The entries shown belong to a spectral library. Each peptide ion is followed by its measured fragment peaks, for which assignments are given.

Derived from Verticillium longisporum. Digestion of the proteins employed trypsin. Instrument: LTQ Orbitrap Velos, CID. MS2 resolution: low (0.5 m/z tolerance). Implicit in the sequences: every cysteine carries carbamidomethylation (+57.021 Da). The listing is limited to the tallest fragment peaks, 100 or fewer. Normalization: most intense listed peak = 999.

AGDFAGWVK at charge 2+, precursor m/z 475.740
175.0 (70)
187.1 (44)
235.1 (41)
244.1 (283) = b3+
246.2 (150) = y2+
259.6 (37)
263.1 (45)
290.4 (37)
302.2 (45)
303.3 (91)
305.3 (50)
316.2 (49)
325.0 (44)
332.3 (49)
343.2 (87)
351.2 (37)
359.7 (187)
361.4 (178)
362.4 (109)
363.2 (217)
366.4 (35)
369.6 (38)
373.1 (59) = b4-H2O+
375.0 (50)
376.3 (59)
381.5 (65)
388.2 (38)
390.3 (44)
391.2 (212) = b4+
396.2 (37)
397.1 (42)
407.4 (42)
408.4 (76)
411.5 (250)
415.1 (46)
416.0 (48)
417.0 (67)
418.1 (45)
421.6 (40)
430.1 (55)
432.1 (235)
434.2 (55)
434.9 (55)
440.1 (133)
441.1 (98)
441.8 (36)
444.2 (191) = b5-H2O+
445.7 (81)
446.3 (58)
453.5 (46)
454.6 (157)
457.3 (244)
458.4 (456)
459.3 (101)
460.9 (46)
462.1 (610) = b5+
463.3 (125) = b5+ 13C
464.2 (416)
466.7 (639) = precursor-H2O++
467.5 (120)
489.4 (999) = y4+
490.4 (115) = y4+ 13C
511.8 (61)
518.3 (206)
519.4 (79)
534.1 (104)
560.4 (753) = y5+
561.3 (83) = y5+ 13C
568.9 (66)
570.9 (56)
573.8 (53)
574.6 (35)
575.7 (124)
577.6 (139)
588.4 (38)
590.6 (40)
593.2 (37)
596.0 (40)
600.3 (47)
604.8 (97)
605.5 (295)
631.5 (38)
632.2 (37)
640.2 (102)
649.2 (82)
668.9 (39)
685.4 (46)
687.2 (62) = b7-H2O+
705.3 (283) = b7+
706.2 (38) = b7+ 13C
707.4 (434) = y6+
708.4 (352)
786.5 (114)
804.2 (341) = b8+
805.3 (46)
815.6 (39)
821.3 (107)
821.9 (59)
822.6 (335) = y7+
879.6 (109) = y8+
ID confidence: near certain

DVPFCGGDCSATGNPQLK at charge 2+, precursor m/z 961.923
485.3 (47) = y4+
619.4 (27) = b5+
656.4 (26) = y6+
732.9 (17)
757.2 (48) = y7+
828.3 (14)
833.2 (12)
837.1 (19)
840.0 (14)
846.0 (53) = y16-H2O++
848.2 (26) = b8+
854.9 (999) = y16++
855.9 (12)
857.0 (11)
880.0 (26)
888.8 (19)
904.5 (17)
907.6 (11)
915.7 (11)
918.2 (12)
921.0 (34)
943.7 (48)
944.8 (18)
1008.4 (11)
1075.6 (20) = y10+
1166.4 (11)
1190.5 (12)
1251.3 (14)
1252.0 (13)
1267.3 (14)
1304.8 (12)
1420.6 (15)
1438.6 (91) = b14+
1464.8 (18)
ID confidence: near certain

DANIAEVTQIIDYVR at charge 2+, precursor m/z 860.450
396.2 (144) = b4-H2O+
410.9 (326)
425.3 (230)
426.4 (145)
437.2 (301) = y3+
455.3 (158)
456.2 (307)
467.7 (154)
470.1 (154)
481.3 (224)
491.1 (310)
525.4 (247)
532.2 (152)
551.6 (280)
552.3 (520) = y4+
554.3 (264)
575.3 (199)
582.2 (373)
597.6 (212)
601.4 (162)
614.8 (238)
624.1 (521)
631.6 (320)
647.5 (402)
651.7 (268)
665.5 (440) = y5+
676.6 (532)
685.2 (293)
686.1 (560)
695.5 (477)
696.5 (334)
697.2 (153)
703.1 (300)
713.2 (341) = b7+
715.6 (168)
725.3 (212)
738.7 (179)
745.8 (529)
756.6 (246)
765.6 (164)
770.3 (530)
773.6 (144)
778.7 (200)
785.1 (207)
802.6 (204)
811.8 (842)
816.8 (166)
826.2 (249)
839.0 (185)
841.5 (945)
842.4 (999)
843.6 (702)
844.4 (349)
845.7 (573)
850.7 (150)
851.3 (225) = precursor-H2O++
852.1 (233)
886.6 (187)
888.2 (154)
904.0 (293)
906.5 (181) = y7+
909.7 (148)
941.5 (148)
942.6 (319) = b9+
954.9 (359)
968.7 (329)
978.7 (143)
982.1 (236)
988.1 (141)
1007.3 (614) = y8+
1014.3 (226)
1047.7 (285)
1055.8 (579)
1073.6 (318)
1086.7 (190)
1093.6 (224)
1094.8 (186)
1154.0 (212)
1158.4 (371)
1166.1 (270)
1167.7 (665)
1168.6 (789) = b11+
1183.3 (148)
1184.1 (151)
1188.7 (330)
1209.9 (161)
1217.4 (301)
1233.4 (441)
1235.9 (644) = y10+
1283.7 (185) = b12+
1294.6 (233)
1345.0 (391)
1371.8 (219)
1446.5 (437)
1473.5 (270)
1498.8 (195)
1501.5 (237)
1528.3 (460)
1545.4 (826)
1621.5 (218)
ID confidence: near certain